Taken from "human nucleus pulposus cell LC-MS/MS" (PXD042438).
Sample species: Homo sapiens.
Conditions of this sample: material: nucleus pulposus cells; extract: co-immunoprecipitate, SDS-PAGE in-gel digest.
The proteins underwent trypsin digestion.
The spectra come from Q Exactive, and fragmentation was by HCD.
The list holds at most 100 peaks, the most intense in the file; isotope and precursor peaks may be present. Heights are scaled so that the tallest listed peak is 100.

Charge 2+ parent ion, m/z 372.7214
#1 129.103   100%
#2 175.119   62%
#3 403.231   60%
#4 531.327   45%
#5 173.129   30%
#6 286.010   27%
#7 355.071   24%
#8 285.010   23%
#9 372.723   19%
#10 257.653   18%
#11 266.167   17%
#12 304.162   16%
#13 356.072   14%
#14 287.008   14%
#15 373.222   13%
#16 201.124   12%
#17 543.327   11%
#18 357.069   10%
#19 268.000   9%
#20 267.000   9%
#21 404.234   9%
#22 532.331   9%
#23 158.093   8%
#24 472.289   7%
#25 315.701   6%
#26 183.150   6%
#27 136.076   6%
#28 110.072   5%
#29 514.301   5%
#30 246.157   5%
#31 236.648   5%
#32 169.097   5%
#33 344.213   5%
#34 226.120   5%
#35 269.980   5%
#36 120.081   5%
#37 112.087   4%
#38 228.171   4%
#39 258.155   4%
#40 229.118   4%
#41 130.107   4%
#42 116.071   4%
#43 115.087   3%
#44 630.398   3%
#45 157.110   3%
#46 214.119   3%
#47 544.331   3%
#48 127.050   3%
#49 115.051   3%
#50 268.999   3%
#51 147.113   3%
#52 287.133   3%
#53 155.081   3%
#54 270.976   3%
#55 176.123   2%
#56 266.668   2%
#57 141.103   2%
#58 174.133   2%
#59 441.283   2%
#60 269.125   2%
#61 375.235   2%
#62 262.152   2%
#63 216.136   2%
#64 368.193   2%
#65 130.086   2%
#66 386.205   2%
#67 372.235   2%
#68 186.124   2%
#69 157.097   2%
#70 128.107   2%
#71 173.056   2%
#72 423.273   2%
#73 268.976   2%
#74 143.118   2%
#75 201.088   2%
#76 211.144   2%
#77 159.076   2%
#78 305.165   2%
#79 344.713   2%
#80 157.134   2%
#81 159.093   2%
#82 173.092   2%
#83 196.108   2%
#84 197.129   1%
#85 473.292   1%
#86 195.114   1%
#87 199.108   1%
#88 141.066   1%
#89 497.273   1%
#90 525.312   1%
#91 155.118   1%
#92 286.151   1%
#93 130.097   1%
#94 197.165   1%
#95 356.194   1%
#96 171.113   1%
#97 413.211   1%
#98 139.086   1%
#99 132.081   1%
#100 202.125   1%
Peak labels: [(175.12, "y1"), (304.16, "y2"), (186.12, "b2"), (441.28, "b5"), (157.11, "y1-H2O"), (158.09, "y1-NH3"), (286.15, "y2-H2O"), (287.13, "y2-NH3"), (169.10, "b2-NH3"), (423.27, "b5-H2O"), (372.72, "parent++"), (112.09, "R-NH3 immonium"), (176.12, "y1 iso1"), (305.17, "y2 iso1"), (373.22, "parent++ iso1")]
Matches:
#1 KGALAER (65%)
#2 GTQVIAR (5%)
#3 something else (30%)
The fragments do not clearly separate these candidates.
Precursor neutral mass: 743.428 Da